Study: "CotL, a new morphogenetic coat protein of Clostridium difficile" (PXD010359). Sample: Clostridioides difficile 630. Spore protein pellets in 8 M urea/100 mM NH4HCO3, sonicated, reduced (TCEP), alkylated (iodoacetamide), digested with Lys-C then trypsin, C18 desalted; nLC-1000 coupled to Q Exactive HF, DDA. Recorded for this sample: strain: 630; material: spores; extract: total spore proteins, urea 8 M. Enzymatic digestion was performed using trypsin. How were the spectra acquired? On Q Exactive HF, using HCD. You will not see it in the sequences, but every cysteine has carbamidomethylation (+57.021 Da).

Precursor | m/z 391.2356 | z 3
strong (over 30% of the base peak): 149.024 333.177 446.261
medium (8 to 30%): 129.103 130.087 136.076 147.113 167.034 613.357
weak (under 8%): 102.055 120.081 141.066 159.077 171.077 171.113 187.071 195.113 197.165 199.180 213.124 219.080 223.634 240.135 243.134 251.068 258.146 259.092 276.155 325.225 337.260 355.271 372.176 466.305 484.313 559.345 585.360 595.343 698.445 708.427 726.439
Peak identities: 147.113 = y1 +K | 276.155 = y2 +E | 333.177 = y3 +G | 446.261 = y4 +I | 223.634 = y4²⁺ | 559.345 = y5 +I | 355.271 = b3 +KII | 484.313 = b4 +E | 613.357 = b5 +E | 726.439 = b6 +I | 129.103 = y1-H2O | 130.087 = y1-NH3 | 258.146 = y2-H2O | 337.260 = b3-H2O | 466.305 = b4-H2O | 595.343 = b5-H2O | 708.427 = b6-H2O | 585.360 = a5 | 698.445 = a6 | 159.077 = int GE-CO | 171.113 = int IG | 187.071 = int GE | 243.134 = int IE | 259.092 = int EE | 372.176 = int IEE | 102.055 = E immonium
Peptide matches:
1. KIIEEIIGEK	99%
Chemical formula: C53H94N12O17 | Monoisotopic mass: 1170.6860 Da | Error: -0.9 ppm | Bonds covered: 7 of 9 | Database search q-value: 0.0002 | Organism: Clostridioides difficile | Precursor neutral mass: 1170.685 Da